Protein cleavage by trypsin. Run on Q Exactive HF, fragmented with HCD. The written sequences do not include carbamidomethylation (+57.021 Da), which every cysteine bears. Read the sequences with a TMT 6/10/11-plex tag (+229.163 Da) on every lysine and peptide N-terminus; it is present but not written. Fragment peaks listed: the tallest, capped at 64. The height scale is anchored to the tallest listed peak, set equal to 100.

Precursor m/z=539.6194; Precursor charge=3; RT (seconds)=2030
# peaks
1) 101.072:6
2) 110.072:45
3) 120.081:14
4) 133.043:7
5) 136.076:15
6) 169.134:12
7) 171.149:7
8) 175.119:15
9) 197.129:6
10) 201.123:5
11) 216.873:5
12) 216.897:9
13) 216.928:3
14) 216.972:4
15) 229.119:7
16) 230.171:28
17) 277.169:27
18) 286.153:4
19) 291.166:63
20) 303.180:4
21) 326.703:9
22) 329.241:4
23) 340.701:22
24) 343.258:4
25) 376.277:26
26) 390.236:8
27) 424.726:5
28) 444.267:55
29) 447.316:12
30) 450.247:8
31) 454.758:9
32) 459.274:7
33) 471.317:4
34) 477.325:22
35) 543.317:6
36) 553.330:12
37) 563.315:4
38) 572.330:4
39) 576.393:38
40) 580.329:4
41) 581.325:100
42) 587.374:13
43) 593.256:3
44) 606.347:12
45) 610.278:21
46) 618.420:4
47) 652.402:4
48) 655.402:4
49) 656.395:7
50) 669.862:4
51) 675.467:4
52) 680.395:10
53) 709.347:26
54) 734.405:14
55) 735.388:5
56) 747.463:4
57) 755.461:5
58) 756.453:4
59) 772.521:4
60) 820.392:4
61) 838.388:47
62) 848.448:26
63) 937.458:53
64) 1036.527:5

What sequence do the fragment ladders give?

Precursor m/z = 539.6194, charge = 3+, neutral mass = 1615.836 Da.

y ladder, read from the C-terminal end, beginning with water plus a proton (19.018):
y1 175.119: +156.101 = R
y2 303.180: +128.061 = Q
y3 450.247: +147.067 = F
y4 610.278: +160.031 = C(+57.02)
y5 709.347: +99.069 = V
y6 838.388: +129.041 = E
y7 937.458: +99.070 = V
y8 1036.527: +99.069 = V
From the last y ion to the whole peptide (MH+): 580.32 = unidentified residues

b ions in order from the N-terminus, measured from a proton (1.007):
b1 329.241: +328.234 = V with the terminal +229.16
b2 444.267: +115.026 = D
b3 581.325: +137.058 = H
b4 680.395: +99.070 = V

Matched peptide: VDHVVEVCFQR. Calculated mass: 1615.834 Da.

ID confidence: high
Peak annotations: 101.072: immonium Q, 110.072: immonium H, 120.081: immonium F, 133.043: immonium C(cam), 175.119: y1, 201.123: internal-VE-CO, 229.119: internal-VE, 230.171: intact tag, 286.153: y2-NH3, 291.166: b3^2, 303.180: y2, 329.241: b1, 340.701: b4^2, 390.236: b5^2, 444.267: b2, 450.247: y3, 454.758: b6^2, 553.330: a3, 563.315: b3-H2O, 581.325: b3, 593.256: y4-NH3, 610.278: y4, 652.402: a4, 680.395: b4, 709.347: y5, 838.388: y6, 937.458: y7, 1036.527: y8